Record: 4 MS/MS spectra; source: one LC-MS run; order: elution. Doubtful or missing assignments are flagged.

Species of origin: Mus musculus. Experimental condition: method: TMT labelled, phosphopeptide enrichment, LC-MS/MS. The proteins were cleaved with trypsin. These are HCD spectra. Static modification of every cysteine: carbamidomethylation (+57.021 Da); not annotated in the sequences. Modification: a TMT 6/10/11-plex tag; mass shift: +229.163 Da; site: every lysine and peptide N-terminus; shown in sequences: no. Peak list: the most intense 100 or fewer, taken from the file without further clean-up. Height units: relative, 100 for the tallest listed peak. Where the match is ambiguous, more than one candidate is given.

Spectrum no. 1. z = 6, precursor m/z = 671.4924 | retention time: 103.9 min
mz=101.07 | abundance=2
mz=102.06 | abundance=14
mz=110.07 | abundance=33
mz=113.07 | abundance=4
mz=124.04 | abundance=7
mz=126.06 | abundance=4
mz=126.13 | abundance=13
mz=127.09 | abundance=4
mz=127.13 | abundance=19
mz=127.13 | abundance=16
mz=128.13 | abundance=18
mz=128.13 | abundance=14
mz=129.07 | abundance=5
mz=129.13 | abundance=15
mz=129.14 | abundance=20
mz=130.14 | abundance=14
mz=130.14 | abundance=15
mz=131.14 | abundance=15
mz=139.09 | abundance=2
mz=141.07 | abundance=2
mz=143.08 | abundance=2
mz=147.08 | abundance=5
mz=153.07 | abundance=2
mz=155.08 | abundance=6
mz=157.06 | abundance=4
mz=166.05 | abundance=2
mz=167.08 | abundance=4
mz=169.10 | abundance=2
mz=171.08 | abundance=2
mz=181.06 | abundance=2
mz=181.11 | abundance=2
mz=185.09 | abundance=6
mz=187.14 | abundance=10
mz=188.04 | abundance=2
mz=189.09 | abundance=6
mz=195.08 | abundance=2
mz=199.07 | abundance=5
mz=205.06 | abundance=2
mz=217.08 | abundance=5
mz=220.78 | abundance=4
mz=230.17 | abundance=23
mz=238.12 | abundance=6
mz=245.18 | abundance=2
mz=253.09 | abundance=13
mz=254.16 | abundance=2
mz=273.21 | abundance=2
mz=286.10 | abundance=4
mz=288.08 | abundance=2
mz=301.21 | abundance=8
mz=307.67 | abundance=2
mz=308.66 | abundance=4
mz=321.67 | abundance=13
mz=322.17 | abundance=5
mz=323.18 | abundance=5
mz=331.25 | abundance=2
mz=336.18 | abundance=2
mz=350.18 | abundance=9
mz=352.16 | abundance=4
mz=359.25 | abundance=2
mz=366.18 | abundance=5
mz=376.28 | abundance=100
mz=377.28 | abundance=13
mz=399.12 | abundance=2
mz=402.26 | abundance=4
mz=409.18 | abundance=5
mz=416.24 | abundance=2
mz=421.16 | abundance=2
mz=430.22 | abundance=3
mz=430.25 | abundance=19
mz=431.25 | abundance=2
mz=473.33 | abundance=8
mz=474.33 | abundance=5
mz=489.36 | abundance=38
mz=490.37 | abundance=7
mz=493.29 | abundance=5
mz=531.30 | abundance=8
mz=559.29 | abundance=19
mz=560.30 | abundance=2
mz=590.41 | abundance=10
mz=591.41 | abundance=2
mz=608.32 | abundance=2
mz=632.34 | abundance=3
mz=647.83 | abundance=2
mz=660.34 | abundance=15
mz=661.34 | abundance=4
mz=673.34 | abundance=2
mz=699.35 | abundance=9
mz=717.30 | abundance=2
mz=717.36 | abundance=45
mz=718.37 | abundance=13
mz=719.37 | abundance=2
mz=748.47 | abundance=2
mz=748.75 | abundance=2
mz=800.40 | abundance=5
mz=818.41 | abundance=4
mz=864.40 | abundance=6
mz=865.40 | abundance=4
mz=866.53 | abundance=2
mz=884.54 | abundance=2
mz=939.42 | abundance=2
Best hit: AEETGM[Oxidation]SSEDDGLPRS[Phospho]PPEM[Oxidation]SLLHDVGPGTTIK
Reliability: 35%
Also possible: AEETGM[Oxidation]S[Phospho]SEDDGLPRSPPEM[Oxidation]SLLHDVGPGTTIK, probability 25%; AEETGM[Oxidation]SS[Phospho]EDDGLPRSPPEM[Oxidation]SLLHDVGPGTTIK, probability 15%; AEETGM[Oxidation]SSEDDGLPRSPPEM[Oxidation]S[Phospho]LLHDVGPGTTIK, probability 10%
Too few site-determining ions to place the modification firmly.
Protein: Capping protein inhibiting regulator of actin like (Cracdl, E9Q3M9)
Protein positions: 147-179
Neutral mass: 4022.911 Da
Annotated peaks, taking the likeliest candidate: 376.28 -> y1 | 489.36 -> y2 | 245.18 -> y2++ | 590.41 -> y3 | 748.47 -> y5 | 301.21 -> b1 | 430.25 -> b2 | 559.29 -> b3 | 660.34 -> b4 | 717.36 -> b5 | 864.40 -> b6 | 359.25 -> y1-NH3 | 884.54 -> y7-H2O | 699.35 -> b5-H2O | 800.40 -> b6-CH4SO | 273.21 -> a1 | 402.26 -> a2 | 531.30 -> a3 | 632.34 -> a4 | 127.09 -> int GP-CO | 155.08 -> int GP | 189.09 -> int SE-CO | 199.07 -> int SE-H2O | 205.06 -> int GM[Oxidation] | 217.08 -> int SE | 253.09 -> int HD | 254.16 -> int PR | 288.08 -> int DDG | 352.16 -> int HDV | 366.18 -> int LHD | 409.18 -> int HDVG | 421.16 -> int PRS[Phospho] | 102.06 -> Imm-E | 110.07 -> Imm-H | 230.17 -> intact tag | 126.13 -> reporter | 127.13 -> reporter | 127.13 -> reporter | 128.13 -> reporter | 128.13 -> reporter | 129.13 -> reporter | 129.14 -> reporter | 130.14 -> reporter | 130.14 -> reporter | 131.14 -> reporter | 377.28 -> y1 iso1 | 431.25 -> b2 iso1 | 490.37 -> y2 iso1 | 560.30 -> b3 iso1 | 591.41 -> y3 iso1 | 661.34 -> b4 iso1 | 718.37 -> b5 iso1 | 719.37 -> b5 iso2 | 865.40 -> b6 iso1

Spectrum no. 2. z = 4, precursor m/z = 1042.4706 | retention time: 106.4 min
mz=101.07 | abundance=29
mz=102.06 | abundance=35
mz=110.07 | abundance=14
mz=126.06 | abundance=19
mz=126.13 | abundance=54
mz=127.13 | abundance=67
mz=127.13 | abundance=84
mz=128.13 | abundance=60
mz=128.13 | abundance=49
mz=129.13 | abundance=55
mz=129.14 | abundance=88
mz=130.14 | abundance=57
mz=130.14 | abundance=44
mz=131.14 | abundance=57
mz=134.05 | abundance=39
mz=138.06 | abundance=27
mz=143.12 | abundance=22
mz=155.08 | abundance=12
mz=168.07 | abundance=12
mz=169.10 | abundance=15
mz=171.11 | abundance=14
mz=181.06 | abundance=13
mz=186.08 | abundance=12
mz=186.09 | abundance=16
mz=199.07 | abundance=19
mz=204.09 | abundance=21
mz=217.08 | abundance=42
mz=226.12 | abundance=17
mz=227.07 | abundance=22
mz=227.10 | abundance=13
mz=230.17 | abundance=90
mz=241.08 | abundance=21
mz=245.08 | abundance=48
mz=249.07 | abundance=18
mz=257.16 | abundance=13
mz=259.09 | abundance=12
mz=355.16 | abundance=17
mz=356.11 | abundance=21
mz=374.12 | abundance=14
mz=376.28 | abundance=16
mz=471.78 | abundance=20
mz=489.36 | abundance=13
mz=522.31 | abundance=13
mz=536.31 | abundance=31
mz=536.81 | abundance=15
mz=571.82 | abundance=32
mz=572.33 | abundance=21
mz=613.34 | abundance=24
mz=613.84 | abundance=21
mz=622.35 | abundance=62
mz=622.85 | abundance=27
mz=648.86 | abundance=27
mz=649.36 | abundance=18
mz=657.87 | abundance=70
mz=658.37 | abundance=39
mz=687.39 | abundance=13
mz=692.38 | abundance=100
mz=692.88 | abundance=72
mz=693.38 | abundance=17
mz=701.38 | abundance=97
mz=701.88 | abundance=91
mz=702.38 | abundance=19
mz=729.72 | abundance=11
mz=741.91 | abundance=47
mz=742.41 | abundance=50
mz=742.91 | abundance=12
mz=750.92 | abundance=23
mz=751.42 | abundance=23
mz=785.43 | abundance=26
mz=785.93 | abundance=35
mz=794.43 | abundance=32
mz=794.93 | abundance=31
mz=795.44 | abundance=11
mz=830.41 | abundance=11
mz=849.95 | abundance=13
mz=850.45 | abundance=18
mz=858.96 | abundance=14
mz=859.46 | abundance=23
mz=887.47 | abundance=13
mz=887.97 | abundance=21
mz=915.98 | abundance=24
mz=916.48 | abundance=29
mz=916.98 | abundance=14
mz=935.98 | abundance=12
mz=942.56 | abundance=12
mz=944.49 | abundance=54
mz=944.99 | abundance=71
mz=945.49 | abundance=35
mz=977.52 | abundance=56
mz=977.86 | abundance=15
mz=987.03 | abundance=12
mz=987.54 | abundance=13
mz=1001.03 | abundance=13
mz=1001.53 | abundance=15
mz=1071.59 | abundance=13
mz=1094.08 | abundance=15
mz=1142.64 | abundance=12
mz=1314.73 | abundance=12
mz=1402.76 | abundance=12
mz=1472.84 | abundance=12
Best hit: NRLTVEEATASVSEGGGLQGIS[Phospho]M[Oxidation]KDSDEEDEEDD
Reliability: 45%
Also possible: NRLTVEEATASVSEGGGLQGISM[Oxidation]KDS[Phospho]DEEDEEDD, probability 40%
Too few site-determining ions to place the modification firmly.
Protein: Calcium-dependent secretion activator 1 (Cadps, Q80TJ1)
Protein positions: 1322-1355
Neutral mass: 4165.853 Da
Annotated peaks, taking the likeliest candidate: 134.05 -> y1 | 249.07 -> y2 | 942.56 -> b6 | 471.78 -> b6++ | 1071.59 -> b7 | 536.31 -> b7++ | 1142.64 -> b8 | 571.82 -> b8++ | 622.35 -> b9++ | 1314.73 -> b10 | 657.87 -> b10++ | 701.38 -> b11++ | 750.92 -> b12++ | 794.43 -> b13++ | 858.96 -> b14++ | 887.47 -> b15++ | 915.98 -> b16++ | 944.49 -> b17++ | 1001.03 -> b18++ | 613.34 -> b9-H2O++ | 648.86 -> b10-H2O++ | 692.38 -> b11-H2O++ | 741.91 -> b12-H2O++ | 785.43 -> b13-H2O++ | 849.95 -> b14-H2O++ | 935.98 -> b17-NH3++ | 143.12 -> int GL-CO | 171.11 -> int GL | 186.09 -> int QG | 199.07 -> int SE-H2O | 217.08 -> int SE | 227.07 -> int DE-H2O | 241.08 -> int EE-H2O | 245.08 -> int DE | 259.09 -> int EE | 356.11 -> int DEE-H2O | 374.12 -> int DEE | 101.07 -> Imm-Q | 102.06 -> Imm-E | 230.17 -> intact tag | 126.13 -> reporter | 127.13 -> reporter | 127.13 -> reporter | 128.13 -> reporter | 128.13 -> reporter | 129.13 -> reporter | 129.14 -> reporter | 130.14 -> reporter | 130.14 -> reporter | 131.14 -> reporter | 536.81 -> b7++ iso1 | 572.33 -> b8++ iso1 | 613.84 -> b9-H2O++ iso1 | 622.85 -> b9++ iso1 | 649.36 -> b10-H2O++ iso1 | 658.37 -> b10++ iso1 | 692.88 -> b11-H2O++ iso1 | 693.38 -> b11-H2O++ iso2 | 701.88 -> b11++ iso1 | 702.38 -> b11++ iso2 | 742.41 -> b12-H2O++ iso1 | 742.91 -> b12-H2O++ iso2 | 751.42 -> b12++ iso1 | 785.93 -> b13-H2O++ iso1 | 794.93 -> b13++ iso1 | 795.44 -> b13++ iso2 | 850.45 -> b14-H2O++ iso1 | 859.46 -> b14++ iso1 | 887.97 -> b15++ iso1 | 916.48 -> b16++ iso1 | 916.98 -> b16++ iso2 | 944.99 -> b17++ iso1 | 945.49 -> b17++ iso2 | 1001.53 -> b18++ iso1

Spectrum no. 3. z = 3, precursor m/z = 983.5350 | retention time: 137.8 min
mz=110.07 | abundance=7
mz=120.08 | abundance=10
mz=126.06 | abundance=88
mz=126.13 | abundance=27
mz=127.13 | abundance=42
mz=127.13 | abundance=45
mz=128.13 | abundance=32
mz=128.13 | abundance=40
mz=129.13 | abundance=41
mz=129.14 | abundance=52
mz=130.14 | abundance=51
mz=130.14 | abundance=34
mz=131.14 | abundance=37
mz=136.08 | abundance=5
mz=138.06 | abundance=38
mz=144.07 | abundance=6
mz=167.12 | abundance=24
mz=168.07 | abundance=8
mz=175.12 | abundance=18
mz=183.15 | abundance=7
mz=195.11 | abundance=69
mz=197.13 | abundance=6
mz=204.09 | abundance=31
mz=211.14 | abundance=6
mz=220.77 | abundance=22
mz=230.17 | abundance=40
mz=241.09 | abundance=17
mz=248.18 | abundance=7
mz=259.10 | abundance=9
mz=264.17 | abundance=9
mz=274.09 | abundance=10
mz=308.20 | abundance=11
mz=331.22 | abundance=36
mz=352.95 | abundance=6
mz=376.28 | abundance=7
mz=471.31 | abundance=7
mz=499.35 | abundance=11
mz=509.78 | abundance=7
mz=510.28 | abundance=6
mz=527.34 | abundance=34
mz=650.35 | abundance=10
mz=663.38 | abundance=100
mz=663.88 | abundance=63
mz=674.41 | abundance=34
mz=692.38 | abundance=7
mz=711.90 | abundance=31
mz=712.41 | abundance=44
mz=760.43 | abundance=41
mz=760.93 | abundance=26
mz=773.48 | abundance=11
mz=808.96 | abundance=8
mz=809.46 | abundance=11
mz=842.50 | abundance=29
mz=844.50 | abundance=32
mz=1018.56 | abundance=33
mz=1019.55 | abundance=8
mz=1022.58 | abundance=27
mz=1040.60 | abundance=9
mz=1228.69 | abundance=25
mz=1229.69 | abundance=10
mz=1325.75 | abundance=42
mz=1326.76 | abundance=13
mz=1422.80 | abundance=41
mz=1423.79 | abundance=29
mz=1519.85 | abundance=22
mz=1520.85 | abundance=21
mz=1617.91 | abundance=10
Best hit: TPVFVS[Phospho]PTPPPPPPPLPSALSTSSLR
Reliability: 90%
Also possible: TPVFVSPT[Phospho]PPPPPPPLPSALSTSSLR, probability 5%
Too few site-determining ions to place the modification firmly.
Modified residues: phosphorylation on S6
Protein: Actin-binding protein WASF1 (Wasf1, Q8R5H6)
Protein positions: 316-341
Neutral mass: 2947.583 Da
Annotated peaks, taking the likeliest candidate: 175.12 -> y1 | 650.35 -> y6 | 1018.56 -> y10 | 509.78 -> y10++ | 1228.69 -> y12 | 1325.75 -> y13 | 663.38 -> y13++ | 1422.80 -> y14 | 711.90 -> y14++ | 1519.85 -> y15 | 760.43 -> y15++ | 808.96 -> y16++ | 331.22 -> b1 | 527.34 -> b3 | 674.41 -> b4 | 773.48 -> b5 | 842.50 -> b6-H3PO4 | 1040.60 -> b8-H3PO4 | 499.35 -> a3 | 167.12 -> int PP-CO | 183.15 -> int PL-CO | 195.11 -> int PP | 197.13 -> int PV | 211.14 -> int PL | 308.20 -> int PPL | 120.08 -> Imm-F | 230.17 -> intact tag | 126.13 -> reporter | 127.13 -> reporter | 127.13 -> reporter | 128.13 -> reporter | 128.13 -> reporter | 129.13 -> reporter | 129.14 -> reporter | 130.14 -> reporter | 130.14 -> reporter | 131.14 -> reporter | 510.28 -> y10++ iso1 | 663.88 -> y13++ iso1 | 712.41 -> y14++ iso1 | 760.93 -> y15++ iso1 | 809.46 -> y16++ iso1 | 1229.69 -> y12 iso1 | 1326.76 -> y13 iso1 | 1423.79 -> y14 iso1 | 1520.85 -> y15 iso1

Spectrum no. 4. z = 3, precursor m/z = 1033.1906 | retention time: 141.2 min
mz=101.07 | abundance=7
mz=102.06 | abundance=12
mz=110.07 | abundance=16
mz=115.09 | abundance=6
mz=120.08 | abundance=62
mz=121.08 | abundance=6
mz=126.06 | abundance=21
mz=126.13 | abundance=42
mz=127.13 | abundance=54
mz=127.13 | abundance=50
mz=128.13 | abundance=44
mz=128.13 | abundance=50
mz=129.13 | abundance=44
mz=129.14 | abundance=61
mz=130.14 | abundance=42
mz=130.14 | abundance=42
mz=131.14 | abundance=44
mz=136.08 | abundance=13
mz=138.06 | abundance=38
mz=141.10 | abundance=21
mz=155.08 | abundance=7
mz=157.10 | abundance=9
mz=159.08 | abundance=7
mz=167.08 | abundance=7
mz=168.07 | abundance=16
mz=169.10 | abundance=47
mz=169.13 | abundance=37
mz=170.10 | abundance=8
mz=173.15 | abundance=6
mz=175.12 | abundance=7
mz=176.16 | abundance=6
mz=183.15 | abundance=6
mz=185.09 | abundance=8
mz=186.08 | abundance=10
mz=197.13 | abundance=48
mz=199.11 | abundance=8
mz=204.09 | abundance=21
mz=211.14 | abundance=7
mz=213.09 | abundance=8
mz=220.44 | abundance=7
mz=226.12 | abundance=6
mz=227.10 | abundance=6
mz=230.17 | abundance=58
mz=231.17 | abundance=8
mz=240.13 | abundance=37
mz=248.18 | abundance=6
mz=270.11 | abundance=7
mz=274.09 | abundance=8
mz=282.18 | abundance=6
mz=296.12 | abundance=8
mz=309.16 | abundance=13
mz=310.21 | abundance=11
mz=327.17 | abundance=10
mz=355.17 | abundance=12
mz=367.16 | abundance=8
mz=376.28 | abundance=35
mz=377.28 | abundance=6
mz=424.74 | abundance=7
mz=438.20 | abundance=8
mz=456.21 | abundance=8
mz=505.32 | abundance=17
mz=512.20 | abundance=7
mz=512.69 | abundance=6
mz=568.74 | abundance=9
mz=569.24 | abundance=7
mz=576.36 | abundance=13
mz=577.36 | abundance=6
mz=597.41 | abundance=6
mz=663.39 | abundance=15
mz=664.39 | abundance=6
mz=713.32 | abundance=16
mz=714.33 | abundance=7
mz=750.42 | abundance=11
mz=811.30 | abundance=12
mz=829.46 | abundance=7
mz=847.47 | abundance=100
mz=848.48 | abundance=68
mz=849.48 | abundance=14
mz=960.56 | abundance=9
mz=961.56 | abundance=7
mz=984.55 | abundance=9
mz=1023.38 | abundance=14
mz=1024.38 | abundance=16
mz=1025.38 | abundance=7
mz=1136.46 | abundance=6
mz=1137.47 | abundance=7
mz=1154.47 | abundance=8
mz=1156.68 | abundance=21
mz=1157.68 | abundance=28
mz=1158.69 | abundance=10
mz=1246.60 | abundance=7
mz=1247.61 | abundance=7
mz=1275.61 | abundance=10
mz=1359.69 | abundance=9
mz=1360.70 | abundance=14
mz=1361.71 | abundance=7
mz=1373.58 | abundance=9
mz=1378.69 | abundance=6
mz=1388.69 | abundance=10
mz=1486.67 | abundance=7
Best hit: GSGSVDET[Phospho]LFALPAASEPVIPSSAEK
Reliability: 65%
Also possible: GSGSVDETLFALPAAS[Phospho]EPVIPSSAEK, probability 15%; GSGS[Phospho]VDETLFALPAASEPVIPSSAEK, probability 5%
Too few site-determining ions to place the modification firmly.
Protein: Reticulon-4 (Rtn4, Q99P72)
Protein positions: 164-189
Neutral mass: 3096.550 Da
Annotated peaks, taking the likeliest candidate: 376.28 -> y1 | 505.32 -> y2 | 576.36 -> y3 | 663.39 -> y4 | 750.42 -> y5 | 847.47 -> y6 | 960.56 -> y7 | 1156.68 -> y9 | 829.46 -> y6-H2O | 240.13 -> int PAA | 282.18 -> int ALP | 310.21 -> int PVI | 327.17 -> int PAAS | 456.21 -> int PAASE | 102.06 -> Imm-E | 120.08 -> Imm-F | 230.17 -> intact tag | 126.13 -> reporter | 127.13 -> reporter | 127.13 -> reporter | 128.13 -> reporter | 128.13 -> reporter | 129.13 -> reporter | 129.14 -> reporter | 130.14 -> reporter | 130.14 -> reporter | 131.14 -> reporter | 121.08 -> Imm-F iso1 | 231.17 -> intact tag iso1 | 377.28 -> y1 iso1 | 577.36 -> y3 iso1 | 664.39 -> y4 iso1 | 848.48 -> y6 iso1 | 849.48 -> y6 iso2 | 961.56 -> y7 iso1 | 1157.68 -> y9 iso1 | 1158.69 -> y9 iso2